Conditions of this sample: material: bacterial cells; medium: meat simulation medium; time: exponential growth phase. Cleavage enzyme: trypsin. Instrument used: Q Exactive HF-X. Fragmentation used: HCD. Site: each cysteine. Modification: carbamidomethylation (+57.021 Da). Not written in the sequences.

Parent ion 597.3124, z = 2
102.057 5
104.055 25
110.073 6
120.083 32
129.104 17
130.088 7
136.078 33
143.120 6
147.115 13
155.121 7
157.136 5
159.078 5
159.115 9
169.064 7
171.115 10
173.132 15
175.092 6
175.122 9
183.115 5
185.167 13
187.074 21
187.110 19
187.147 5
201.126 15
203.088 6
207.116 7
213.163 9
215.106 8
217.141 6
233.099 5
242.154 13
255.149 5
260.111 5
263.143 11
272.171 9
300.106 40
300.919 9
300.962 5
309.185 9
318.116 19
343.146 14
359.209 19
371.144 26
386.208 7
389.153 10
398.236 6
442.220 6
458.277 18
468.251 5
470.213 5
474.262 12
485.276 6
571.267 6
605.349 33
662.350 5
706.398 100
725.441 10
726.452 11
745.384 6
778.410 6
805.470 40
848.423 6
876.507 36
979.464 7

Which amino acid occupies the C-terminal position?
R = arginine.

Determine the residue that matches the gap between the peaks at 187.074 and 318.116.
Delta = 131.042; match: methionine (M) (residue mass 131.040).

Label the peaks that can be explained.
y1	175.122
y3	359.209
y4	458.277
y5	605.349
y6	706.398
y7	805.470
y8	876.507
b2	187.074
b3	318.116
b4	389.153
y2-NH3	255.149
b2-H2O	169.064
b3-H2O	300.106
b4-H2O	371.144
b5-H2O	470.213
b6-H2O	571.267
a1	102.057
a2	159.078
int AV-CO	143.120
int VS-CO	159.115
int AV	171.115
int VT-CO	173.132
int MA-CO	175.092
int VT-H2O	183.115
int VS	187.110
int VT	201.126
int MA	203.088
int GMA	260.111
immonium M	104.055
immonium F	120.083

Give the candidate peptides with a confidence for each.
EGMAVTFVSPR
Confidence: 0.99